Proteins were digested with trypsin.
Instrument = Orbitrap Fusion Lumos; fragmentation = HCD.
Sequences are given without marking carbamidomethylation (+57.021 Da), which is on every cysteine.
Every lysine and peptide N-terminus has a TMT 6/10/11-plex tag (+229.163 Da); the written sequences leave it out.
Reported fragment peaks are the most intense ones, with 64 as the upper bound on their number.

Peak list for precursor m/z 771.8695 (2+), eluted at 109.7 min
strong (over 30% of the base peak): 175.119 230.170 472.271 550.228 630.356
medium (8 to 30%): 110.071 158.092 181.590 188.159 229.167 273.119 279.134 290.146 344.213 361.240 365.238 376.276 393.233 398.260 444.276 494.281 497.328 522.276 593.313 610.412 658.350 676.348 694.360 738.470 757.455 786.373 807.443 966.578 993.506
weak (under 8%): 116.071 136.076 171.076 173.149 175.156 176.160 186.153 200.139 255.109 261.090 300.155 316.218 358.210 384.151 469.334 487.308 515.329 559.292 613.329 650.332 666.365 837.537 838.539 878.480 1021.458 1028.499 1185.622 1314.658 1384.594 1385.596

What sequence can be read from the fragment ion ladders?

Converting the precursor at m/z 771.8695 (2+) to neutral mass gives 1541.724 Da.

In the y series, reading runs from the C-terminus and begins at water plus a proton (19.018):
y1 175.119: +156.101 = R
y2 290.146: +115.027 = D
y4 550.228: +260.082 = a gap that fits E + M (order open)
y ion 1021.458: +471.230 = an unresolved gap
From the end of the y ladder to the whole peptide (MH+): 521.27 = a gap that fits E + Y, after taking off the terminal +229.16 (order open)

b ladder, read from the N-terminal end, beginning with a proton (1.007):
b1 393.233: +392.226 = Y with the terminal +229.16
b2 522.276: +129.043 = E
b3 593.313: +71.037 = A
b4 694.360: +101.047 = T
b5 807.443: +113.083 = L/I
b6 878.480: +71.037 = A
b7 993.506: +115.026 = D

The steps fix YEATLAD[260.082 Da]DR, where a mass stands for residues that they leave open. Mass does not tell L from I, so L stands for either.

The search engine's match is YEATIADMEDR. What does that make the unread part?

Gap 260.082 -> ME (260.083)
Its calculated mass is 1541.723 Da, and the precursor gives 1541.724.

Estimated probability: 0.99
Peak assignments: 136.076 = imm. Y, 158.092 = y1-17, 175.119 = y1, 230.170 = tag ion, 273.119 = y2-17, 290.146 = y2, 300.155 = int. IAD, 365.238 = a1, 393.233 = b1, 494.281 = a2, 522.276 = b2, 550.228 = y4, 593.313 = b3, 666.365 = a4, 676.348 = b4-18, 694.360 = b4, 807.443 = b5, 878.480 = b6, 993.506 = b7, 1021.458 = y9